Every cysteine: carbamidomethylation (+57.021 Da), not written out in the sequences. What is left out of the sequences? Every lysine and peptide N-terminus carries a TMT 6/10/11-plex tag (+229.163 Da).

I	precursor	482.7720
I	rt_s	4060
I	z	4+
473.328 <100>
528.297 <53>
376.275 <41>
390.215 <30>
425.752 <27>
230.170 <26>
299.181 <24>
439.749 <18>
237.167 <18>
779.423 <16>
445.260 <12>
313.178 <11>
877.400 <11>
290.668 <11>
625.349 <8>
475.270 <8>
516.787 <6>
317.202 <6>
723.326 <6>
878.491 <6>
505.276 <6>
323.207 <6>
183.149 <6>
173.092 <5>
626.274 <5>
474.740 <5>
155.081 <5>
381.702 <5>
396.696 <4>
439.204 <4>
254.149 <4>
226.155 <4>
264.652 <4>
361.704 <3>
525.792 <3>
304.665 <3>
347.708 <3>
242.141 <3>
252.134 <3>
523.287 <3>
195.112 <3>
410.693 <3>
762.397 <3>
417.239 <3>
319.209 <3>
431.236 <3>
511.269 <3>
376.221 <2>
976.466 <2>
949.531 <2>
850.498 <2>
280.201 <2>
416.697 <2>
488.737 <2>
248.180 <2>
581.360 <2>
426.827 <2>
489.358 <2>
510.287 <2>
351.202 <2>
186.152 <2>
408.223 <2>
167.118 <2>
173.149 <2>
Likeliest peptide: SQT[Phospho]PPGVATPPIPK - 0.99
PTMs: phosphorylation on T3
Calculated mass: 1927.0586 Da
Error: +0.2 ppm
Matched intensity: 59%
Cleavages seen: 8 of 13
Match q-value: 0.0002
Protein: Mediator of RNA polymerase II transcription subunit 1 (MED1, Q15648)
Location: 1049-1062
Taxon: Homo sapiens
Measured neutral mass: 1927.059 Da
Order taken from the database: P5-G6, A8-I12
Peak labels: PG internal 155.081, PP-CO internal 167.118, AT internal 173.092, PP internal 195.112, intact tag 230.170, y2++ 237.167, PPG internal 252.134, PGV internal 254.149, b1 317.202, PPGV internal 351.202, y1 376.275, b2 445.260, y2 473.328, PPGVAT internal 523.287, b3-H3PO4 528.297, b4-H3PO4 625.349, b3 626.274, b4 723.326, b6-H3PO4 779.423, b6 877.400, b7-H3PO4 878.491, b8-H3PO4 949.531, b7 976.466

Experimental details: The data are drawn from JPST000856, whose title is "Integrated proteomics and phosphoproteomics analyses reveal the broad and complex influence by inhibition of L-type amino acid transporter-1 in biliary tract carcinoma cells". The material is from Homo sapiens. Recorded for this sample: strain: HuCCT1; material: biliary tract cancer cells; extract: IMAC phosphopeptide enrichment. Proteolysis was carried out with trypsin. Run on Q Exactive.